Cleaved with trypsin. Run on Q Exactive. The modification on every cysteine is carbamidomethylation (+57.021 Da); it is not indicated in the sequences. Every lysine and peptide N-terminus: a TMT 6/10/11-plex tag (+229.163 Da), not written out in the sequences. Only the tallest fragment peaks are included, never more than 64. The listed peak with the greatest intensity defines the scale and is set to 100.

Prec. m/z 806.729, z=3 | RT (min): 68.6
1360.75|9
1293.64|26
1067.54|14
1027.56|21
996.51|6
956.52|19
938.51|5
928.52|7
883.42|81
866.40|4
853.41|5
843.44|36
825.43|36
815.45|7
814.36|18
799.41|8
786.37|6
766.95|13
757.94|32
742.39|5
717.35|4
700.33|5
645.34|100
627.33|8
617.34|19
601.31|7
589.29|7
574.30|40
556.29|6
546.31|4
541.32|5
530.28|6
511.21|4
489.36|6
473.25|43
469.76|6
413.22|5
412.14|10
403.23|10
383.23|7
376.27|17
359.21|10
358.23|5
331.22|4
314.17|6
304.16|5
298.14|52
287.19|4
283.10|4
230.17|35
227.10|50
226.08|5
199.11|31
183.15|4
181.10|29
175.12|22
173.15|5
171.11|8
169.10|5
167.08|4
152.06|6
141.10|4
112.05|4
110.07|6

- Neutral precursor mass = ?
  Evaluating 3 × (m/z − 1.00728) gives 2417.165 Da.

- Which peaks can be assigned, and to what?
  - y1, 175.12
- y2, 304.16
- y3, 403.23
- y5, 589.29
- y6, 717.35
- b1, 287.19
- b2, 358.23
- b3, 473.25
- b4, 574.30
- b5, 645.34
- b6, 742.39
- b7, 843.44
- b8, 956.52
- b9, 1027.56
- y6-NH3, 700.33
- y7-H3PO4, 786.37
- y8-H3PO4, 883.42
- y9-H3PO4, 996.51
- y10-H3PO4, 1067.54
- y12-H3PO4, 1293.64
- b4-H2O, 556.29
- b5-H2O, 627.33
- b7-H2O, 825.43
- b8-H2O, 938.51
- a4, 546.31
- a5, 617.34
- a7, 815.45
- a8, 928.52
- internal AP-CO, 141.10
- internal AP, 169.10
- internal PT-CO, 171.11
- internal PT-H2O, 181.10
- internal PT, 199.11
- internal PE, 227.10
- internal APE, 298.14
- internal EAL, 314.17
- internal APTL, 383.23
- tag ion, 230.17

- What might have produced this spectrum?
  GADTAPTLAPEALPS[Phospho]QGEVER 99%

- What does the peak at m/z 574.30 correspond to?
  The peak at m/z 574.30 is assigned to b4, which represents the first 4 residues (GADT), charge 1+.